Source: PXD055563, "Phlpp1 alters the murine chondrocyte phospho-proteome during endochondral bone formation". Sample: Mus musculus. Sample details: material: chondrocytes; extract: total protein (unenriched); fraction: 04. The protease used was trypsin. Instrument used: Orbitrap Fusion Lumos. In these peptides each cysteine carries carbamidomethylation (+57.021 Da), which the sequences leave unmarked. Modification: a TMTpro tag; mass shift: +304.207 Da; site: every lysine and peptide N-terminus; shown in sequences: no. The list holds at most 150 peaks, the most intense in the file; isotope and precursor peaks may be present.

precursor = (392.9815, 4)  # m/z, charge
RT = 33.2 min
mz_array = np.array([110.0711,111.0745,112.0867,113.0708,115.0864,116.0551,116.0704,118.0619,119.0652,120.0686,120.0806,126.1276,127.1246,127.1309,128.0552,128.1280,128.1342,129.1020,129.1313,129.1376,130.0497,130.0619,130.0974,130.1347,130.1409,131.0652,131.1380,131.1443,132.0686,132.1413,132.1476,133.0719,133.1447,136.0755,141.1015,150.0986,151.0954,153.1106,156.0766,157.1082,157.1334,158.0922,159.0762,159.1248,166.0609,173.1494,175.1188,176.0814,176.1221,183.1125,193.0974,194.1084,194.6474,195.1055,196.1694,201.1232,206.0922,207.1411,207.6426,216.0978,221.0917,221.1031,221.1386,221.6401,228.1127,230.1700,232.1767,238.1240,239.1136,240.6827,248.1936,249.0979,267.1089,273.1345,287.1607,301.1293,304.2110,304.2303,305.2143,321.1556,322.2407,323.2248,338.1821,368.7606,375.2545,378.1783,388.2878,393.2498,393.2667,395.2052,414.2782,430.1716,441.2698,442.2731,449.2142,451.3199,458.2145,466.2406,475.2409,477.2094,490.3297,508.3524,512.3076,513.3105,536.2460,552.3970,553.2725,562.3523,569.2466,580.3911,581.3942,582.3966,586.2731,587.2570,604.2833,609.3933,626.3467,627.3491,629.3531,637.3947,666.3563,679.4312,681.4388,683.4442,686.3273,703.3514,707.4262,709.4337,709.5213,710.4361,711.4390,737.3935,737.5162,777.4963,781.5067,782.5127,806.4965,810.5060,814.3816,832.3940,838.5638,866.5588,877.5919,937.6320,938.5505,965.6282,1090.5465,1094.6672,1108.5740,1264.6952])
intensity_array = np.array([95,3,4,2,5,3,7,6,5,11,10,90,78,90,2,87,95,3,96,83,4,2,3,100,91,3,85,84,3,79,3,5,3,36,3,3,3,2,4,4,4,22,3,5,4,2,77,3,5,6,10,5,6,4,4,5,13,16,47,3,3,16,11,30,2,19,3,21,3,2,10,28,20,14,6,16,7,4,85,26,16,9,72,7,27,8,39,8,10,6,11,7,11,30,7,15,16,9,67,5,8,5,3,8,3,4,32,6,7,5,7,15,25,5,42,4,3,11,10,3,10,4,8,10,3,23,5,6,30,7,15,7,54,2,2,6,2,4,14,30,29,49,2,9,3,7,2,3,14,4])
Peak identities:
mz,ion
110.0711,immonium H
111.0745,immonium H isotope
112.0867,immonium R-NH3
126.1276,reporter
127.1246,reporter
127.1309,reporter
128.1280,reporter
128.1342,reporter
129.1313,reporter
129.1376,reporter
130.1347,reporter
130.1409,reporter
131.1380,reporter
131.1443,reporter
132.1413,reporter
132.1476,reporter
133.1447,reporter
136.0755,immonium Y
157.1082,y1-H2O
158.0922,y1-NH3
175.1188,y1
176.1221,y1 isotope
238.1240,y3²⁺
239.1136,internal-EH-CO
249.0979,internal-EH-H2O
267.1089,internal-EH
273.1345,internal-HY-CO
301.1293,internal-HY
305.2143,whole tag
321.1556,y2-NH3
338.1821,y2
430.1716,internal-EHY
458.2145,y3-NH3
475.2409,y3
586.2731,y4-H2O
587.2570,y4-NH3
604.2833,y4
686.3273,y5-NH3
703.3514,y5
709.5213,a1
737.5162,b1
814.3816,y6-H2O
832.3940,y6
838.5638,a2
866.5588,b2
937.6320,a3
965.6282,b3
1094.6672,b4
Proposed peptide: KEVEHYR (firm, 99%)
Modifications: only the fixed ones | Chemical formula: C58[13C]14H115N15[15N]4O19 | Precursor mass error: +0.1 ppm | Backbone bonds with an ion: 6 of 6 | Source protein: pre-rRNA 2'-O-ribose RNA methyltransferase FTSJ3 (Ftsj3, Q9DBE9) | Protein's organism: Mus musculus | Observed mass: 1567.897 Da
Likely co-fragmented peptide: HALSAGYR/3 at m/z 393.56, with y3 395.2052, y4 466.2406, b2 513.3105, y5 553.2725, y6 666.3563, y7 737.3935